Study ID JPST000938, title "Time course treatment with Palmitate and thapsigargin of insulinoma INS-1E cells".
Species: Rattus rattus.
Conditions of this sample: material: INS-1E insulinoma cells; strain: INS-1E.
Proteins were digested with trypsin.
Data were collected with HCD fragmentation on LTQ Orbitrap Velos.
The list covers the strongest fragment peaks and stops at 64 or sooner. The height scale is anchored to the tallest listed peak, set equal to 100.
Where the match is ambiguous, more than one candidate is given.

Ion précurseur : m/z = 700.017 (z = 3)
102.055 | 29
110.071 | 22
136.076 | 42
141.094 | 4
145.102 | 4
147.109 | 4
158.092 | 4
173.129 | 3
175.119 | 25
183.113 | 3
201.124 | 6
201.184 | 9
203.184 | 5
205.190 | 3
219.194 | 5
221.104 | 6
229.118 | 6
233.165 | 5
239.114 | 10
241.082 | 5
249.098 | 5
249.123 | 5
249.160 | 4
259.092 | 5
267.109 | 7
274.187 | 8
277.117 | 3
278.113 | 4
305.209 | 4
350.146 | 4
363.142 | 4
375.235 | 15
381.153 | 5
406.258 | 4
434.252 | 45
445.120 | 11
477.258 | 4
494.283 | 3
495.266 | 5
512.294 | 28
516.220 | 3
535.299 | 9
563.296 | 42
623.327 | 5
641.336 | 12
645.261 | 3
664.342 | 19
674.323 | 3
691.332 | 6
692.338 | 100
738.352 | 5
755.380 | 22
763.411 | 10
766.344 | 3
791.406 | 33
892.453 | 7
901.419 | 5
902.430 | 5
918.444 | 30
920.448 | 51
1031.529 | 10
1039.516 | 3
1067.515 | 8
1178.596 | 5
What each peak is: 175.119 y1 +R, 274.187 y2 +V, 375.235 y3 +T, 512.294 y4 +H, 641.336 y5 +E, 755.380 y6 +N, 918.444 y7 +Y, 1031.529 y8 +L, 1178.596 y9 +F, 434.252 b1 +[iTRAQ8plex]-E, 563.296 b2 +E, 692.338 b3 +E, 791.406 b4 +V, 920.448 b5 +E, 1067.515 b6 +F, 158.092 y1-NH3, 494.283 y4-H2O, 495.266 y4-NH3, 623.327 y5-H2O, 738.352 y6-NH3, 901.419 y7-NH3, 406.258 a1, 535.299 a2, 664.342 a3, 763.411 a4, 892.453 a5, 1039.516 a6, 173.129 int(TV-CO), 183.113 int(TV-H2O), 201.124 int(TV), 221.104 int(HT-H2O), 229.118 int(EV), 239.114 int(HT), 241.082 int(EE-H2O), 249.098 int(EH-H2O), 249.123 int(EF-CO), 259.092 int(EE), 267.109 int(EH), 277.117 int(EF), 278.113 int(YN), 363.142 int(NEH-H2O), 381.153 int(NEH), 102.055 E immonium, 110.071 H immonium, 136.076 Y immonium, 305.209 whole tag, 902.430 y7-NH3 isotope
Best match: [iTRAQ8plex]-EEEVEFLYNEHTVR (prob. 99%)
Modifications: an iTRAQ 8-plex tag on the N-terminus
Formula: C86[13C]7H140N23[15N]O31
Share of listed intensity explained: 90%
Bonds covered: 13 of 13
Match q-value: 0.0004
Protein match: Isoleucine--tRNA ligase, cytoplasmic (Iars1, F1LS86)
Neutral mass: 2097.029 Da
Stretches of unproven order: none